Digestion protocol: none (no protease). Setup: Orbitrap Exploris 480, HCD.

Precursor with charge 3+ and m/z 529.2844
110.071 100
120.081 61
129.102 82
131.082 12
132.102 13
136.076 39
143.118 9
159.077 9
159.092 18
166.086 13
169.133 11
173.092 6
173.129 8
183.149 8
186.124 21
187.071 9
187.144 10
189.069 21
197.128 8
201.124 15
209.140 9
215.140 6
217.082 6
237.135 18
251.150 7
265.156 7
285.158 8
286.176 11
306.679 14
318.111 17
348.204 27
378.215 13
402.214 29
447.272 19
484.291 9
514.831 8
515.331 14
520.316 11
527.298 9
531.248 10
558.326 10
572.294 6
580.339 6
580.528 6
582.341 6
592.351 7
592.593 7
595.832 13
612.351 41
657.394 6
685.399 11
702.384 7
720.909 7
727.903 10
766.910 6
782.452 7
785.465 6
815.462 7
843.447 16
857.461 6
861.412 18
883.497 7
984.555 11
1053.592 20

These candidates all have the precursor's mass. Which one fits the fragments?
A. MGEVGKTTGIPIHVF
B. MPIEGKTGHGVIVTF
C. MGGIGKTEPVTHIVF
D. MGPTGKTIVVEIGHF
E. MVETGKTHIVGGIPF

A

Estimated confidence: 99%
Fragment assignments: H immonium = 110.071; F immonium = 120.081; y1 = 166.086; b2 = 189.069; y2 = 265.156; y5^2 = 306.679; b3 = 318.111; internal PIH = 348.204; y3 = 402.214; internal PIHV = 447.272; y5 = 612.351; y14^2 = 727.903; y7 = 782.452; b9 = 861.412; y8 = 883.497; y9 = 984.555